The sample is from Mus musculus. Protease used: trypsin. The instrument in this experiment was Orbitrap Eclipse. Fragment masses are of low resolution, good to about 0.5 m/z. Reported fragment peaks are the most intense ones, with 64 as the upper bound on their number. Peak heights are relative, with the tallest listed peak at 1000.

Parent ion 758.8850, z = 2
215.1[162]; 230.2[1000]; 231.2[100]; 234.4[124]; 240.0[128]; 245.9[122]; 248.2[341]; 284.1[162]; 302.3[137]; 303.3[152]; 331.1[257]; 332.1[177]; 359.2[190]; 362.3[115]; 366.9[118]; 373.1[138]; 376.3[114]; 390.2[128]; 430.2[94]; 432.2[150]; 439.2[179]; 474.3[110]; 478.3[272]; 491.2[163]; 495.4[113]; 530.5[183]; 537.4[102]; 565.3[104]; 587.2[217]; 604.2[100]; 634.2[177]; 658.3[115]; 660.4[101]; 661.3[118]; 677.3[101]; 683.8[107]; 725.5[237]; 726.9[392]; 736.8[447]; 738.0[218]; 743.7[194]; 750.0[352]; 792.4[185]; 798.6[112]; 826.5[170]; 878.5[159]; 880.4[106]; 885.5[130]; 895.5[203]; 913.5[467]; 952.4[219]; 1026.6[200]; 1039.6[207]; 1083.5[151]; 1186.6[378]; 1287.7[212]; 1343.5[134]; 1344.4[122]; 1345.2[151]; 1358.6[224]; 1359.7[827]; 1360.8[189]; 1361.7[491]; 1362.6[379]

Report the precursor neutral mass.
Neutral mass = 2 × (m/z − 1.00728) = 1515.755 Da.

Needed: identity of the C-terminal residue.
The residue is arginine (R).

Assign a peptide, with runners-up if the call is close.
{"(+229.16)-TFSC(+57.02)TSITASGR": "99%"}

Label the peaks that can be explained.
390.2,y4
491.2,y5
604.2,y6
792.4,y8
952.4,y9
1039.6,y10
1186.6,y11
331.1,b1
478.3,b2
565.3,b3
725.5,b4
826.5,b5
913.5,b6
1026.6,b7
215.1,y2-17
373.1,y4-17
474.3,y5-17
895.5,b6-18
303.3,a1
537.4,a3
798.6,a5
750.0,p-18^2+

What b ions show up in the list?
b1, b2, b3, b4, b5, b6 and b7.

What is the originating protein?
Resistin-like gamma (Retnlg, Q8K426), residues 58 to 69.

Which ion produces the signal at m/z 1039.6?
m/z 1039.6: y10, the last 10 residues (SCTSITASGR), charge 1+.

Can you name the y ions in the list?
y4, y5, y6, y8, y9, y10 and y11.